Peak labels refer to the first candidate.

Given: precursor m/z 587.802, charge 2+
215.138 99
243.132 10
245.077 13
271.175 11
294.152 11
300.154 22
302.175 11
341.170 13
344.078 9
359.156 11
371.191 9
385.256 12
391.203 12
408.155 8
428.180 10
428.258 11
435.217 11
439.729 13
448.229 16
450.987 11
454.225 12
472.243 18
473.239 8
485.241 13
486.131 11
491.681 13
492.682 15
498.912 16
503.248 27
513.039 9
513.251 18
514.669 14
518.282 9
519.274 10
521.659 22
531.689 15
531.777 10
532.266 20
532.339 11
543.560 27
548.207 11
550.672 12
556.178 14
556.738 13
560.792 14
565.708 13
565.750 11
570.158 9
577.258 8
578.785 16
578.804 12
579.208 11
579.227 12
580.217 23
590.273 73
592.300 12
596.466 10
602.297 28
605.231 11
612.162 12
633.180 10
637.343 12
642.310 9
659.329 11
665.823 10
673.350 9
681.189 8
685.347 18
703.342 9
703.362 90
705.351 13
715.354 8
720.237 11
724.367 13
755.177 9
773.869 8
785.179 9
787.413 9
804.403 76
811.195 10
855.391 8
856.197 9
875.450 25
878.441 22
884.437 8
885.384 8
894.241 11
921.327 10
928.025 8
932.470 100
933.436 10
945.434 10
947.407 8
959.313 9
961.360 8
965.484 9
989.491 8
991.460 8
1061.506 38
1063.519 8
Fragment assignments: 503.248 = y5; 590.273 = y6 +S; 703.362 = y7 +I; 804.403 = y8 +T; 875.450 = y9 +A; 932.470 = y10 +G; 1061.506 = y11 +E; 243.132 = b2 +IE; 300.154 = b3 +G; 371.191 = b4 +A; 472.243 = b5 +T; 884.437 = b9; 485.241 = y5-H2O; 685.347 = y7-H2O; 454.225 = b5-H2O; 215.138 = a2; 578.804 = precursor-H2O 2+; 359.156 = internal-EGAT
Top candidate: IEGATISPDGSK (0.99)
Theoretical neutral mass: 1173.5877 Da | Explained intensity: 41% | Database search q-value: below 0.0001 | Precursor neutral mass: 1173.589 Da

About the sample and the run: Taxonomy: Caulobacter vibrioides NA1000. Sample conditions: strain: NA1000; material: whole cells. The digesting enzyme was trypsin. Which instrument? timsTOF Pro.